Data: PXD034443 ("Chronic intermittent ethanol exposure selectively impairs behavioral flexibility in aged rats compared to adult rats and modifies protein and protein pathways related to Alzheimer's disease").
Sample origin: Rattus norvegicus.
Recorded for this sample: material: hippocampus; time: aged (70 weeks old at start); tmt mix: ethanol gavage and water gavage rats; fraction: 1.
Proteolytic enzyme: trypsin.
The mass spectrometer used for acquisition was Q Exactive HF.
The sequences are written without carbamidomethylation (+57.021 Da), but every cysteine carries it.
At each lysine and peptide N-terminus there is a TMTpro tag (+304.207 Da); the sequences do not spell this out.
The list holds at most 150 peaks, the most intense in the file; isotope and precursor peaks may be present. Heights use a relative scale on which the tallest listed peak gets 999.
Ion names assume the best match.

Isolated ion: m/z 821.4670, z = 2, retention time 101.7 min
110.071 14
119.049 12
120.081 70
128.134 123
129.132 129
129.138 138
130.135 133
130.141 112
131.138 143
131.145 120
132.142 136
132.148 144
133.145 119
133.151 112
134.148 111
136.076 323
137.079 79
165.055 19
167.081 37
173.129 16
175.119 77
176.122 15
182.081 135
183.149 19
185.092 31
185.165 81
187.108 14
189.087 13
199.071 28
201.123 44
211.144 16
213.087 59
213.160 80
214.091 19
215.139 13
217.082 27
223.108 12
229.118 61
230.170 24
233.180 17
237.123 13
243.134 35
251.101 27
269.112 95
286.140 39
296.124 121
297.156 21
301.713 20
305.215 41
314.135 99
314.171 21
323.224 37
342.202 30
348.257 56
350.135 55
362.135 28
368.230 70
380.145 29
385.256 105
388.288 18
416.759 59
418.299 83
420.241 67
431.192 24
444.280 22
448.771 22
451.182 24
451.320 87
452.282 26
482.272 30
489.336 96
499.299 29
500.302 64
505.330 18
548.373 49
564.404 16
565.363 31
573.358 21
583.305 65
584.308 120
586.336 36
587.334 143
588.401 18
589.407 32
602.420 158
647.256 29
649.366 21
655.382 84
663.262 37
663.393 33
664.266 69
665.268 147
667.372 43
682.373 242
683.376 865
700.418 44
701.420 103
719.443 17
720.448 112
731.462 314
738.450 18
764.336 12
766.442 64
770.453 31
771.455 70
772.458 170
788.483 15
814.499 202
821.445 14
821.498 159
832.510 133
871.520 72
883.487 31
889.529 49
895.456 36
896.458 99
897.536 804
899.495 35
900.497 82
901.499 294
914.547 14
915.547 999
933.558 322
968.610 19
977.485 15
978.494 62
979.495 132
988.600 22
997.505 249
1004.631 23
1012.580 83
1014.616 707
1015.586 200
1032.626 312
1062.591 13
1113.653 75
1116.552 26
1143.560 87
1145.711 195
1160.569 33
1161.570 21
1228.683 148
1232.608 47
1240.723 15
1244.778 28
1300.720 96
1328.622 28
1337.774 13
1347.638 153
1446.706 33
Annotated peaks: y1+ +Y (182.081) | y2+ +S (269.112) | b1+ +L (418.299) | b2+ +A (489.336) | b3+ +L (602.420) | b4+ +E (731.462) | b5+ +T (832.510) | b6+ +T (933.558) | b7+ +V (1032.626) | b8+ +L (1145.711) | b9+ +V (1244.778) | y2-H2O+ (251.101) | y3-H2O+ (380.145) | b5-H2O+ (814.499) | b6-H2O+ (915.547) | b7-H2O+ (1014.616) | a7+ (1004.631) | ALE internal (314.171) | LVE internal (342.202) | imm Y (136.076) | cleaved tag (305.215) | reporter ion (128.134) | reporter ion (129.132) | reporter ion (129.138) | reporter ion (130.135) | reporter ion (130.141) | reporter ion (131.138) | reporter ion (131.145) | reporter ion (132.142) | reporter ion (132.148) | reporter ion (133.145) | reporter ion (133.151) | reporter ion (134.148) | imm Y isotope (137.079)
Sequence: LALETTVLVESY
Chance of being right: 99%
Close rivals: none in contention
Modifications: only the fixed ones
Chemical formula: C69[13C]7H125N13[15N]2O24
Theoretical neutral mass: 1640.9197 Da
Precursor mass error: -0.2 ppm
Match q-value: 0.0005
Organism: Rattus norvegicus
Precursor neutral mass: 1640.919 Da
Order not shown by the fragments: none